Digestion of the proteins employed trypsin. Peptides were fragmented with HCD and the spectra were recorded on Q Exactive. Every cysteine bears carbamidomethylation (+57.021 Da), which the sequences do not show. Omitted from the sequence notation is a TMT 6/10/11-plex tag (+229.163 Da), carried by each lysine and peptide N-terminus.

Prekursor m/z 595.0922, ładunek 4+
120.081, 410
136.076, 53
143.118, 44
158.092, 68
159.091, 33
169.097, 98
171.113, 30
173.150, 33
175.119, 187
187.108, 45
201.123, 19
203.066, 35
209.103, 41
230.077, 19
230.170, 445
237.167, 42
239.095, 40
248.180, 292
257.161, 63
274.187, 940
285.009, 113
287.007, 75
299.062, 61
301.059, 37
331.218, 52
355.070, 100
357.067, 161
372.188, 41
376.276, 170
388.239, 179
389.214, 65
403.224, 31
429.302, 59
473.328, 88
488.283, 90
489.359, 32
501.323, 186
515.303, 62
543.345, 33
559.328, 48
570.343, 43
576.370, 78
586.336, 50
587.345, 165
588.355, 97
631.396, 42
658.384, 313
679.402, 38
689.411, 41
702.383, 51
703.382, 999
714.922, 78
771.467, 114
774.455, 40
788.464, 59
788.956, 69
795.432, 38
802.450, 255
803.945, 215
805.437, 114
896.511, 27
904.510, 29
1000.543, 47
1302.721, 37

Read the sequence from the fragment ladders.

Since the precursor at m/z 595.0922 has charge 4+, its neutral mass is 2376.340 Da.

From the C-terminus, the y series, with water plus one proton (19.018) as its origin:
y1 175.119: +156.101 = R
y2 274.187: +99.068 = V
y3 389.214: +115.027 = D
y4 488.283: +99.069 = V
y5 587.345: +99.062 = V
y6 658.384: +71.039 = A
y7 771.467: +113.083 = L/I
y9 1000.543: +229.076 = a gap that fits D + N (order open)
Between the last y ion and the whole peptide (MH+): 1376.80 = an unassigned stretch

b ladder from the N-terminus, baseline proton = 1.007:
b1 331.218: +330.211 = T with the terminal +229.16
b2 388.239: +57.021 = G
b3 501.323: +113.084 = L/I
b4 588.355: +87.032 = S
b5 703.382: +115.027 = D
b6 802.450: +99.068 = V

Across the two ladders, b 802.450 to the complement of y 1000.543: 575.36 = an unassigned stretch

Result: TGLSDV<gap 575.36><gap 229.076>LAVVDVR, incomplete where a mass is shown. Mass does not tell L from I, so L stands for either.

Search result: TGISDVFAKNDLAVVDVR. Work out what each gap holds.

575.36: FAK[+229.1629], 575.363 by calculation
229.076: ND, 229.070 by calculation
The peptide's calculated mass is 2376.342 Da.

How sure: firm, 99%
Matched peaks: 175.12 = y1, 274.19 = y2, 389.21 = y3, 488.28 = y4, 587.35 = y5, 658.38 = y6, 771.47 = y7, 1000.54 = y9, 679.40 = y10(2+), 714.92 = y11(2+), 331.22 = b1, 388.24 = b2, 501.32 = b3, 588.36 = b4, 703.38 = b5, 802.45 = b6, 689.41 = b9(2+), 803.95 = b11(2+), 158.09 = y1-NH3, 257.16 = y2-NH3, 372.19 = y3-NH3, 570.34 = b4-H2O, 795.43 = b11-NH3(2+), 473.33 = a3, 774.46 = a6, 143.12 = internal-GI-CO, 171.11 = internal-GI, 201.12 = internal-IS, 203.07 = internal-SD, 230.08 = internal-ND, 429.30 = internal-AK, 543.35 = internal-AKN, 576.37 = internal-FAK, 120.08 = imm(F), 230.17 = whole tag